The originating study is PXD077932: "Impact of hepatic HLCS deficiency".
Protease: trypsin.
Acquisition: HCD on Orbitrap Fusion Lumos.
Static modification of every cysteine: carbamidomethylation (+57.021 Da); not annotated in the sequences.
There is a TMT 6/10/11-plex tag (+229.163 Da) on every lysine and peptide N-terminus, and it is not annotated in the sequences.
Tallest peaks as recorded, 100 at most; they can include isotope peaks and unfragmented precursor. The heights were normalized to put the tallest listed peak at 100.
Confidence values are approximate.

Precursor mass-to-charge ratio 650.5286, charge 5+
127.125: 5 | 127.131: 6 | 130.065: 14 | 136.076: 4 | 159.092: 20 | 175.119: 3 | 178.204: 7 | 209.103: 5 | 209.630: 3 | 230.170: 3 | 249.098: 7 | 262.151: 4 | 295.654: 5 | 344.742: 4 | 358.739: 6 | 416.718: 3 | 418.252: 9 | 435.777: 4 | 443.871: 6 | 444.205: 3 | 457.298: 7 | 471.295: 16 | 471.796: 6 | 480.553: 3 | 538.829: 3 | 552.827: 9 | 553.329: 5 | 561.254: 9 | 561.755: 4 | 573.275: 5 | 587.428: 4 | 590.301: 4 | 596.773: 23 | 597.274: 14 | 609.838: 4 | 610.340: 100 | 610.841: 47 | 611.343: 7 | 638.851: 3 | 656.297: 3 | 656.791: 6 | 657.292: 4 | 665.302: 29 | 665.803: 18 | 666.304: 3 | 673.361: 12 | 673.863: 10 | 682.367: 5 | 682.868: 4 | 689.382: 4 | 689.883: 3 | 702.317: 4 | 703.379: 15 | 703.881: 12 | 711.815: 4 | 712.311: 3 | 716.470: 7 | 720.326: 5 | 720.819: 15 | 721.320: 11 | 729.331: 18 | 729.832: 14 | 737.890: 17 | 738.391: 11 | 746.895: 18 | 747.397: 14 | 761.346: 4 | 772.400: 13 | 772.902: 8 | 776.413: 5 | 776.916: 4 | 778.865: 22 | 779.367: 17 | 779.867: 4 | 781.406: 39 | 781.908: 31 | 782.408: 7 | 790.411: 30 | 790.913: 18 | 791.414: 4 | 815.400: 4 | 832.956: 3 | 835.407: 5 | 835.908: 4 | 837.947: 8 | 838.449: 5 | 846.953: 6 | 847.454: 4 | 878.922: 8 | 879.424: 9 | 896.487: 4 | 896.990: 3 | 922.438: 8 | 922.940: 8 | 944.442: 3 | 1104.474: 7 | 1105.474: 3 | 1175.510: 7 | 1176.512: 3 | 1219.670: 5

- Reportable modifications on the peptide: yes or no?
  No.

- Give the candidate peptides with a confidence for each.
  KEPGAYDWSSIVQHACELEGDRSR [0.99]

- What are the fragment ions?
  127.125 → reporter ion
127.131 → reporter ion
136.076 → Y immonium
159.092 → W immonium
175.119 → y1
209.103 → int(HA)
209.630 → y3²⁺
230.170 → tag ion
262.151 → y2
295.654 → y5²⁺
358.739 → b2²⁺
416.718 → y7²⁺
418.252 → y3
435.777 → b4²⁺
443.871 → y11³⁺
444.205 → y11³⁺ isotope
471.295 → b5²⁺
471.796 → b5²⁺ isotope
552.827 → b6²⁺
553.329 → b6²⁺ isotope
561.254 → y9²⁺
561.755 → y9²⁺ isotope
573.275 → y5-NH3
587.428 → b1
590.301 → y5
596.773 → y10²⁺
597.274 → y10²⁺ isotope
610.340 → b7²⁺
610.841 → b7²⁺ isotope
611.343 → b7²⁺ 2nd isotope
656.297 → y11-H2O²⁺
656.791 → y11-NH3²⁺
657.292 → y11-NH3²⁺ isotope
665.302 → y11²⁺
665.803 → y11²⁺ isotope
666.304 → y11²⁺ 2nd isotope
702.317 → y6-NH3
703.379 → b8²⁺
703.881 → b8²⁺ isotope
716.470 → b2
720.326 → y12-H2O²⁺
720.819 → y12-NH3²⁺
721.320 → y12-NH3²⁺ isotope
729.331 → y12²⁺
729.832 → y12²⁺ isotope
737.890 → b9-H2O²⁺
738.391 → b9-H2O²⁺ isotope
746.895 → b9²⁺
747.397 → b9²⁺ isotope
778.865 → y13²⁺
779.367 → y13²⁺ isotope
779.867 → y13²⁺ 2nd isotope
781.406 → b10-H2O²⁺
781.908 → b10-H2O²⁺ isotope
782.408 → b10-H2O²⁺ 2nd isotope
790.411 → b10²⁺
790.913 → b10²⁺ isotope
791.414 → b10²⁺ 2nd isotope
815.400 → y7-NH3
835.407 → y14²⁺
835.908 → y14²⁺ isotope
837.947 → b11-H2O²⁺
838.449 → b11-H2O²⁺ isotope
846.953 → b11²⁺
847.454 → b11²⁺ isotope
878.922 → y15²⁺
879.424 → y15²⁺ isotope
896.487 → b12²⁺
896.990 → b12²⁺ isotope
922.438 → y16²⁺
922.940 → y16²⁺ isotope
944.442 → y8-NH3
1104.474 → y9-NH3
1105.474 → y9-NH3 isotope
1175.510 → y10-NH3
1176.512 → y10-NH3 isotope
1219.670 → b7

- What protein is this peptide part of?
  Indolethylamine N-methyltransferase (Inmt, P40936), residues 101 to 124.

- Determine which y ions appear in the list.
  y1, y2, y3, y5, y7, y9, y10, y11, y12, y13, y14, y15 and y16.